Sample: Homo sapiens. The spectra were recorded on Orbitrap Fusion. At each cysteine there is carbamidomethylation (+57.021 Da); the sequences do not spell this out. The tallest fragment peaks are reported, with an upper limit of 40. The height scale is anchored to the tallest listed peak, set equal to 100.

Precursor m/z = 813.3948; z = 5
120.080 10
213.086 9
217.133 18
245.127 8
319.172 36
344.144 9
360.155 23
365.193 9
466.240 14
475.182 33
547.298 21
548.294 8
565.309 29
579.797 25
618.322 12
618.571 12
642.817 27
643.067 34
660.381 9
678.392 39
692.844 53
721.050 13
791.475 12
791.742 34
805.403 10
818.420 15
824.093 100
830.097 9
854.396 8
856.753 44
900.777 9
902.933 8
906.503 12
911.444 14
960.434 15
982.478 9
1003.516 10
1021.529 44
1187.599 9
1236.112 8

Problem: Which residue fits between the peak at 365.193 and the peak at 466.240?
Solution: The interval measures 101.047 and matches threonine (T), residue mass 101.048.

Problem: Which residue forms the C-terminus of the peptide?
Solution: R, that is, arginine.

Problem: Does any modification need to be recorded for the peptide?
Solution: Affirmative: phosphorylation on S23.

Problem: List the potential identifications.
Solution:
- INHTVILDDPFDDPPDLLIPDRS[Phospho]PEPTREQLDSGR (99%)

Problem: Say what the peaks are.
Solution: 120.080 is imm(F), 213.086 is internal DP, 217.133 is internal PF-CO, 245.127 is internal PF, 319.172 is y3, 344.144 is internal LDD, 360.155 is internal DPF, 365.193 is b3, 466.240 is b4, 475.182 is internal DDPF, 565.309 is b5, 579.797 is y10(2+), 660.381 is b6-H2O, 678.392 is b6, 692.844 is y12(2+), 791.475 is b7, 805.403 is y14-H3PO4(2+), 854.396 is y14(2+), 856.753 is y22(3+), 906.503 is b8, 911.444 is y16-H3PO4(2+), 960.434 is y16(2+), 1003.516 is b9-H2O, 1021.529 is b9

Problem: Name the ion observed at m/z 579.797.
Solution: Ion: y10(2+). m/z: 579.797. Corresponds to the last 10 residues (PTREQLDSGR), charge 2+.

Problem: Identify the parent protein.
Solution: Peptidyl-prolyl cis-trans isomerase-like 4 (PPIL4, Q8WUA2), residues 156 to 190.

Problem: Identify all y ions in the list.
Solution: y3, y10, y12, y14, y16 and y22.

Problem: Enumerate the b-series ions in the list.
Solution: b3, b4, b5, b6, b7, b8 and b9.